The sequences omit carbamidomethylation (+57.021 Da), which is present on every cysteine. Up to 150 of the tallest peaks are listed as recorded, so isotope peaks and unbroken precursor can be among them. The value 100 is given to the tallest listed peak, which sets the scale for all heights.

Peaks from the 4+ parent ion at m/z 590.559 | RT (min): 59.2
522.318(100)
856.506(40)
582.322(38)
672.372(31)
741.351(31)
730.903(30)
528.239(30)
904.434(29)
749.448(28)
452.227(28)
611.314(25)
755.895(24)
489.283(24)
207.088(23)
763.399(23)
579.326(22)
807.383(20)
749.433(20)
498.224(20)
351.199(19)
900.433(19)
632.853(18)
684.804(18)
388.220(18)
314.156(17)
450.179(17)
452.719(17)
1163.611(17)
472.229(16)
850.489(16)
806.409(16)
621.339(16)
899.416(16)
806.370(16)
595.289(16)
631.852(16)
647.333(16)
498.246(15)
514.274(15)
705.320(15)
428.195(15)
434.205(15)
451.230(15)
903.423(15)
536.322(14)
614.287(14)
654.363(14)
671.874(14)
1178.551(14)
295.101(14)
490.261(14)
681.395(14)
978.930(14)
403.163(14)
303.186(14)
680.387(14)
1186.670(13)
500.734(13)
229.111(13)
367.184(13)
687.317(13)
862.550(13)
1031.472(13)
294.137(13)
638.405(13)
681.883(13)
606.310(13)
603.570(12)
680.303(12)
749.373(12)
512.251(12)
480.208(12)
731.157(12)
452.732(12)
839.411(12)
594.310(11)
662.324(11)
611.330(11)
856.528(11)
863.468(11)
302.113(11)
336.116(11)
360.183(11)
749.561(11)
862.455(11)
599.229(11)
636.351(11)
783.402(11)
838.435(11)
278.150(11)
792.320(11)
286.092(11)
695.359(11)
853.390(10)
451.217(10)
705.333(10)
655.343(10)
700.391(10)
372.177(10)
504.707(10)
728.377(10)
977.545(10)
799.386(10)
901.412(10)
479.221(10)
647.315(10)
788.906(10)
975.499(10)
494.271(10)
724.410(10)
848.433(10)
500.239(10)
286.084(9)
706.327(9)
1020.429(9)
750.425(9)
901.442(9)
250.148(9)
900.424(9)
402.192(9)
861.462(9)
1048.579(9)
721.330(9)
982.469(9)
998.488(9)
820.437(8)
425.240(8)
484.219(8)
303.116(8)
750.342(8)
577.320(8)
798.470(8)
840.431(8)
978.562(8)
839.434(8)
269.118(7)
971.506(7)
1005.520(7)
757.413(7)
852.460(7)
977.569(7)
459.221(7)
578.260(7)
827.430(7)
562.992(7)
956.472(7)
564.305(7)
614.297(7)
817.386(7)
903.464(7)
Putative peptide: LAHEIYGDTPVWDILNPLHR
Chance of being right: 0.99
Calculated mass: 2358.2121 Da; Measured neutral mass: 2358.207 Da
Ions assigned: 522.318 is y4 | 582.322 is y9^2+ | 730.903 is y12^2+ | 749.448 is y6 | 611.314 is int PVWDI | 489.283 is y8^2+ | 1163.611 is y9 | 899.416 is b8 | 631.852 is y10^2+ | 451.230 is b4 | 536.322 is a5 | 671.874 is y11-NH3^2+ | 680.387 is y11^2+ | 500.734 is b9^2+ | 749.373 is y19^3+ | 336.116 is int YGD | 862.455 is b15^2+ | 636.351 is y5 | 977.545 is y8 | 900.424 is b8 iso1 | 982.469 is b9-H2O | 564.305 is b5

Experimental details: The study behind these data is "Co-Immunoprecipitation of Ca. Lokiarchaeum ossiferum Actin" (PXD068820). Sample from Candidatus Lokiarchaeum ossiferum. Recorded for this sample: material: formaldehyde-crosslinked cell lysate; treatment: anti-Lokiactin antibody pull-down; extract: immunoprecipitation, on-bead digest. The proteins underwent trypsin digestion. Spectra from timsTOF HT.